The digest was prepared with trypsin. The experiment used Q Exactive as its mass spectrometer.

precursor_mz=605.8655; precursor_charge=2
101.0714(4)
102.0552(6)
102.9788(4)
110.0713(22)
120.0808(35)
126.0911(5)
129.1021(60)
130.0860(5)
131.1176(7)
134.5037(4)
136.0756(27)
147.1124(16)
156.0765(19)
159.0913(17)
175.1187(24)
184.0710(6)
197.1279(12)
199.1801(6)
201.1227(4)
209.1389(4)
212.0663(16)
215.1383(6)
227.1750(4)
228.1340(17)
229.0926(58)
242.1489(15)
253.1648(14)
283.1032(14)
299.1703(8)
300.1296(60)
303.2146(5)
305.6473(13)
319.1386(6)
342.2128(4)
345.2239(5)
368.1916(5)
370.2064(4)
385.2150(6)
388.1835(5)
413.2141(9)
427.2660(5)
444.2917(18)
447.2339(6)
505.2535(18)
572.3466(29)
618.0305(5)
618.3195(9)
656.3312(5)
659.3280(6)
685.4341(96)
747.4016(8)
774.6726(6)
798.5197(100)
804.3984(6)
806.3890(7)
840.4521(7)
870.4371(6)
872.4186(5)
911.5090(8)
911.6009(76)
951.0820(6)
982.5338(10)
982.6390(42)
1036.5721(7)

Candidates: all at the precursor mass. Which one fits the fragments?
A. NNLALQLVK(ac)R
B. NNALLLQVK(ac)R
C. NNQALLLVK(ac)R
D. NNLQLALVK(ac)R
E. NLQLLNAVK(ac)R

(B)
Matched b and y ions: 8 for A, 11 for B, 5 for C, 5 for D and 4 for E.

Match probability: 0.99
Assignments:
101.0714  imm(Q)
126.0911  imm(K(ac)-17)
175.1187  y1
199.1801  internal LL-28
212.0663  b2-17
227.1750  internal LL
228.1340  internal QV
229.0926  b2
242.1489  internal LQ
283.1032  b3-17
299.1703  internal NAL
300.1296  b3
345.2239  y2
413.2141  b4
427.2660  y3-17
444.2917  y3
572.3466  y4
685.4341  y5
798.5197  y6
911.6009  y7
982.6390  y8